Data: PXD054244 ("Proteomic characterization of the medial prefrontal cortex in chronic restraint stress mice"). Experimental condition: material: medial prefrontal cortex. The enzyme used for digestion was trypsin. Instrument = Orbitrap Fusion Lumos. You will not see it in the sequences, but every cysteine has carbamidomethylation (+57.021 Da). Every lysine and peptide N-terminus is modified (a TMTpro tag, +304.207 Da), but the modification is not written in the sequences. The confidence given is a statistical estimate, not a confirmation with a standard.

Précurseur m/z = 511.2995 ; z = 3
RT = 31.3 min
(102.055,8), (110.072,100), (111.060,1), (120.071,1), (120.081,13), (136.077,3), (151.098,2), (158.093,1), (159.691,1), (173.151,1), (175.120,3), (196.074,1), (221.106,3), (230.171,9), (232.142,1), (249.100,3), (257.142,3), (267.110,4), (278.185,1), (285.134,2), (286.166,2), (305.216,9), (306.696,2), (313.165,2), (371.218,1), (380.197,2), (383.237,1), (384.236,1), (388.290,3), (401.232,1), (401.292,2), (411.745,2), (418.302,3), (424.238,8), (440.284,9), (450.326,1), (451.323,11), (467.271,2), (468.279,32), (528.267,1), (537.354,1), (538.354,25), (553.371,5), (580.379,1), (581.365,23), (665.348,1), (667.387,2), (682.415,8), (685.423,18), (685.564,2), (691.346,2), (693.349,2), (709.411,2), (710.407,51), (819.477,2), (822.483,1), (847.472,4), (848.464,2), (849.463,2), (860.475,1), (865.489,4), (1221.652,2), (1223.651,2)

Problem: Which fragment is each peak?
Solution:
y1 +K: 451.323
y2 +S: 538.354
y3 +F: 685.423
y4 +H: 822.483
y4++: 411.745
b1 +Y: 468.279
b2 +I: 581.365
b3 +E: 710.407
b4 +H: 847.472
b4++: 424.238
a1: 440.284
a2: 553.371
a3: 682.415
a4: 819.477
EH-H2O internal: 249.100
HF-CO internal: 257.142
EH internal: 267.110
HF internal: 285.134
IEH internal: 380.197
immonium E: 102.055
immonium H: 110.072
immonium F: 120.081
immonium Y: 136.077
tag ion: 305.216

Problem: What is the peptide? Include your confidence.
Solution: YIEHFSK 0.99

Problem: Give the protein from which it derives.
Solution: [Pyruvate dehydrogenase (acetyl-transferring)] kinase isozyme 2, mitochondrial (Pdk2, Q9JK42), residues 19 to 25.

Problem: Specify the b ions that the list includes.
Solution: b1, b2, b3 and b4.